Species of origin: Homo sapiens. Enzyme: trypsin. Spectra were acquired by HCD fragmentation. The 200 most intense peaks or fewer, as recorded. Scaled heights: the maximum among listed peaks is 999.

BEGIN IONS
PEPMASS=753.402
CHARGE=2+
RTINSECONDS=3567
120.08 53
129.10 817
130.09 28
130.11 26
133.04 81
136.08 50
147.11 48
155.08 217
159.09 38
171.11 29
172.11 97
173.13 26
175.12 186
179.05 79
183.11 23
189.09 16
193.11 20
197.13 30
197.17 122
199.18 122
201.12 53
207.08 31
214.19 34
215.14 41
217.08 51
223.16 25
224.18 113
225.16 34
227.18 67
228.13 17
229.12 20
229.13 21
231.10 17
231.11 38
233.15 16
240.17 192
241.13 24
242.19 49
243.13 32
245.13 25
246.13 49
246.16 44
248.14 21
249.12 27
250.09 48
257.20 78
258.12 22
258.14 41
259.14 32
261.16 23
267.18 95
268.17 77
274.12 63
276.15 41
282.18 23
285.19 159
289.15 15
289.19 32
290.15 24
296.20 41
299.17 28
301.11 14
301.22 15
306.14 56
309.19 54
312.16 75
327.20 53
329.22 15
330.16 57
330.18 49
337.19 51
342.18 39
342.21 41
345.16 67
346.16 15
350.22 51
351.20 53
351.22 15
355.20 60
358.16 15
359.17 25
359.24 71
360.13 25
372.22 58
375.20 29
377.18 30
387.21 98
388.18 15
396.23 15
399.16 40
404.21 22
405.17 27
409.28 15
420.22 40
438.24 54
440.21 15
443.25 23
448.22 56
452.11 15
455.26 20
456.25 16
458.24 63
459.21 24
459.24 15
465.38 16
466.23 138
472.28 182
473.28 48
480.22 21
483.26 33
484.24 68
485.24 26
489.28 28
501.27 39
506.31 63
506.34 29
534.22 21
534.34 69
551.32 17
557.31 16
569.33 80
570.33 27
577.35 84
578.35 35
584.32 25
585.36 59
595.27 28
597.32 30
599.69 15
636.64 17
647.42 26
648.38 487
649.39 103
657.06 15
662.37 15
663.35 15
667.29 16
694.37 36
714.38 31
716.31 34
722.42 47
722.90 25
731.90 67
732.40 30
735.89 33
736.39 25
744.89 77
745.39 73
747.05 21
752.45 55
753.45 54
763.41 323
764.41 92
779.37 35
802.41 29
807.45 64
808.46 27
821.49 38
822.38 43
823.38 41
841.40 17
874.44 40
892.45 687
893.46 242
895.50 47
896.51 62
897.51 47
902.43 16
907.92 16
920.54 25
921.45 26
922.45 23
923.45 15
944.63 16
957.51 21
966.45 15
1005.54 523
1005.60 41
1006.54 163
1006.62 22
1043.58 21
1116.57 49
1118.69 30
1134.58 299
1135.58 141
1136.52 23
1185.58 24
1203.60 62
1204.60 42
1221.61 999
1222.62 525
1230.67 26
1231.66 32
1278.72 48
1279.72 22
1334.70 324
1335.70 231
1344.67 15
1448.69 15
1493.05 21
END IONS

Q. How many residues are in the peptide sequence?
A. 13 residues long.

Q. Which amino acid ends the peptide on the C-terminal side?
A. Arginine, R.

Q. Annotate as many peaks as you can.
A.
immonium F: 120.08
b1+: 172.11
int(IS-CO): 173.13
y1+: 175.12
int(IS-H2O): 183.11
int(SE-CO): 189.09
int(IS): 201.12
int(EI-CO): 215.14
int(SE): 217.08
y2-NH3+: 229.13
int(EI): 243.13
y2+: 246.16
a2+: 257.20
int(FL): 261.16
b2-H2O+: 267.18
b2-NH3+: 268.17
b2+: 285.19
int(AAF): 290.15
int(ISE-H2O): 312.16
int(ISE): 330.16
y3-NH3+: 342.21
b3-NH3+: 355.20
int(IED): 358.16
y3+: 359.24
b3+: 372.22
int(DAAF): 405.17
int(ISEI): 443.25
int(SEIE): 459.21
b4-H2O+: 483.26
b4-NH3+: 484.24
b4-NH3+ M+1: 485.24
y4-NH3+: 489.28
b4+: 501.27
y4+: 506.31
y5+: 577.35
y5+ M+1: 578.35
b5-NH3+: 597.32
y6+: 648.38
y6+ M+1: 649.39
p-NH3++: 744.89
p-NH3++ M+1: 745.39
y7+: 763.41
y7+ M+1: 764.41
b7-NH3+: 841.40
y8-H2O+: 874.44
y8+: 892.45
y8+ M+1: 893.46
y9+: 1005.54
y9+ M+1: 1006.54
y10-H2O+: 1116.57
y10+: 1134.58
y10+ M+1: 1135.58
y11-H2O+: 1203.60
y11-H2O+ M+1: 1204.60
y11+: 1221.61
y11+ M+1: 1222.62
y12+: 1334.70
y12+ M+1: 1335.70

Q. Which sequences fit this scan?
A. (carb)-KISEIEDAAFLAR - 0.99

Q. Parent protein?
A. Erlin-2 (ERLIN2, O94905), residues 241 to 253.

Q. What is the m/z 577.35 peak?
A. The annotation at m/z 577.35 is y5+, which stands for the last 5 residues (AFLAR), charge 1+.

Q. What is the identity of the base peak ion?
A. The ion y11+ gives the peak at m/z 1221.61; it corresponds to the last 11 residues (SEIEDAAFLAR), charge 1+.